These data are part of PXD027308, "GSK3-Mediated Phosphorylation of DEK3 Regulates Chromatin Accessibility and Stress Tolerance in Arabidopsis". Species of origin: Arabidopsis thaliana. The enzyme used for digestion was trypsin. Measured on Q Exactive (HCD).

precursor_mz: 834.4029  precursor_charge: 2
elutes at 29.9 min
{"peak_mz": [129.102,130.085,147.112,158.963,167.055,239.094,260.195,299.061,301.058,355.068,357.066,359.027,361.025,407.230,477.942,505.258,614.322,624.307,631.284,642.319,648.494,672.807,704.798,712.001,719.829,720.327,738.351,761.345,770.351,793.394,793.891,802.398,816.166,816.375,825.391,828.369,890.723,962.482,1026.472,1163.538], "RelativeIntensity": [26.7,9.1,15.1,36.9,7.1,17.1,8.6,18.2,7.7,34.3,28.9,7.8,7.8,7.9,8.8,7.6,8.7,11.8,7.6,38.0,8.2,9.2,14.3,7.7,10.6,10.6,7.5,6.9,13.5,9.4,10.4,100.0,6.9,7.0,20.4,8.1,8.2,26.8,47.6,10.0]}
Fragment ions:
147.112 y1 +K
260.195 y2 +I
407.230 y3 +M(ox)
828.369 y6 +YEE
1026.472 y8 +PT
1163.538 y9 +H
719.829 y12^2 +TSS
770.351 y13^2 +T
505.258 b5
642.319 b6 +H
631.284 b11^2
704.798 b12^2 +M(ox)
761.345 b13^2 +I
129.102 y1-H2O
130.085 y1-NH3
962.482 y8-CH4SO
738.351 y13-CH4SO^2
624.307 b6-H2O
614.322 a6
802.398 p-CH4SO^2
825.391 p-H2O^2
720.327 y12^2+i
Peptide call: KTTSSHPTYEEM(ox)IK
Estimated confidence: firm
Alternatives: none
Theoretical neutral mass: 1666.7872 Da
Matched intensity: 63%
Bonds covered: 8 of 13
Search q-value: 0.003
Residues the ladder does not order: T3-S5, P7-T8, Y9-E11